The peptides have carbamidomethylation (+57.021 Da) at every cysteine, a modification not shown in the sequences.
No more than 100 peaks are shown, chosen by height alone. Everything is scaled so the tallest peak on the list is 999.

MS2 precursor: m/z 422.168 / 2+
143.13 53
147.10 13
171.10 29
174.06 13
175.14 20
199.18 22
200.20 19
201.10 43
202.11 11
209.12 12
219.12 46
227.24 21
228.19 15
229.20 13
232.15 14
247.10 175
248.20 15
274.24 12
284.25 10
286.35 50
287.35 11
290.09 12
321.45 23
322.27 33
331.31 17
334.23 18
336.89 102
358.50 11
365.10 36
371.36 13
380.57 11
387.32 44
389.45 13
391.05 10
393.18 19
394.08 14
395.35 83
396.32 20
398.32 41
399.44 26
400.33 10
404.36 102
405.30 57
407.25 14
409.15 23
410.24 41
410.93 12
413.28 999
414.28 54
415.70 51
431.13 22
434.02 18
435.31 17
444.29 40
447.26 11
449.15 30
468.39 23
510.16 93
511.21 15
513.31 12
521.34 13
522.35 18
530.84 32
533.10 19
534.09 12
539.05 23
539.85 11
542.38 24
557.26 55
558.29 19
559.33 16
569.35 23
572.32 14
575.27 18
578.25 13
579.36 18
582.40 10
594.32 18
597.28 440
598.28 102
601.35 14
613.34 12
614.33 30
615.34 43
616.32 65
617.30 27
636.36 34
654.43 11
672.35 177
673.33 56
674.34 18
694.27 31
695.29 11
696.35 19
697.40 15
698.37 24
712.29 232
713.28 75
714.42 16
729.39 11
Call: MDSDYGR [very strong, 99%]
Modified residues: none; Elemental formula: C33H50N10O14S; Calculated monoisotopic mass: 842.3229 Da; Bonds covered: 5 of 6
Assigned peaks: y1 = 175.14, y3 = 395.35, y4 = 510.16, y5 = 597.28, y6 = 712.29, b2 = 247.10, b4 = 449.15, y6-18 = 694.27, b4-18 = 431.13, a2 = 219.12, precursor-18^2 = 413.28, y3 M+1 = 396.32, y4 M+1 = 511.21, y5 M+1 = 598.28, y6 M+1 = 713.28

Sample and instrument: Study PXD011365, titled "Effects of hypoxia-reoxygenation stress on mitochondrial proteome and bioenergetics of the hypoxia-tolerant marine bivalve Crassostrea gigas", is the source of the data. The sample analysed here came from Magallana gigas. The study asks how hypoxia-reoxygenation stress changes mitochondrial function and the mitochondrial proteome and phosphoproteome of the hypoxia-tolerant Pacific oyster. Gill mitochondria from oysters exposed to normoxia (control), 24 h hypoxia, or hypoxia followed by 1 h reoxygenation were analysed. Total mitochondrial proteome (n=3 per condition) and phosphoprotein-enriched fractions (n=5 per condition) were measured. Conditions of this sample: material: gill mitochondria; extract: phosphoprotein-enriched mitochondrial proteins. Peptides were produced with trypsin as the protease. Expect fragment mass errors of up to 0.5 m/z.